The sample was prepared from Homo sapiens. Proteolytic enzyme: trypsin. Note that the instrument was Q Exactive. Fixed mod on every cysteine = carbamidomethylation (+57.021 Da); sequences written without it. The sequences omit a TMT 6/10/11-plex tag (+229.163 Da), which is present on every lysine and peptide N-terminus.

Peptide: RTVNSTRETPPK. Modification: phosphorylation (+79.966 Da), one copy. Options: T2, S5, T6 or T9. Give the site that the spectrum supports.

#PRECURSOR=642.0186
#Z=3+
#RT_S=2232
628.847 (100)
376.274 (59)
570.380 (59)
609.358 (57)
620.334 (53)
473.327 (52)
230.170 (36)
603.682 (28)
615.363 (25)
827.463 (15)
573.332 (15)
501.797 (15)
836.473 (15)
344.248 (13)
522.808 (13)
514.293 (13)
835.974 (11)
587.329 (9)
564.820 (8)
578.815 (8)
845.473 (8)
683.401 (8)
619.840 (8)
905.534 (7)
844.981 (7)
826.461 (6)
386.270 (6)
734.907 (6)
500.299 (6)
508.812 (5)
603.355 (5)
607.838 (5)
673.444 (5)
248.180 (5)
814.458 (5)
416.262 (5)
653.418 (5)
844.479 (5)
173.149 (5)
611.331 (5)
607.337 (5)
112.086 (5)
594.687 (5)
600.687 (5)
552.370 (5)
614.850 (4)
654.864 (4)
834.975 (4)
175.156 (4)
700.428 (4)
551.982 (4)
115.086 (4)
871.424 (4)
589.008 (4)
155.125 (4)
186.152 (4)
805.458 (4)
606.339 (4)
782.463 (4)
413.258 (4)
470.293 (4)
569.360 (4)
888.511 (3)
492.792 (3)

The assignment to T9 agrees with b7²⁺ at 522.808, b8²⁺ at 587.329 and b6 at 888.511, while the assignment to T6 does not. A modification at T9 accounts for b7²⁺ at 522.808, b8²⁺ at 587.329 and b6 at 888.511, whereas one at S5 does not. A fit to b7²⁺ at 522.808, b8²⁺ at 587.329 and b4 at 700.428 is obtained with T9 and not with T2. Modified at T9: RTVNSTRET[+79.9663]PPK.

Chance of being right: 0.99
Identified fragments:
immonium R-NH3	112.086
whole tag	230.170
y1	376.274
b1	386.270
b2-NH3	470.293
y2	473.327
b7-NH3²⁺	514.293
b7²⁺	522.808
y3-H2O	552.370
b3-NH3	569.360
y3	570.380
b8-NH3²⁺	578.815
b8²⁺	587.329
precursor-H3PO4³⁺	609.358
b9-H3PO4²⁺	628.847
y4-H3PO4	653.418
b4-NH3	683.401
b4	700.428
y5-H3PO4	782.463
b6	888.511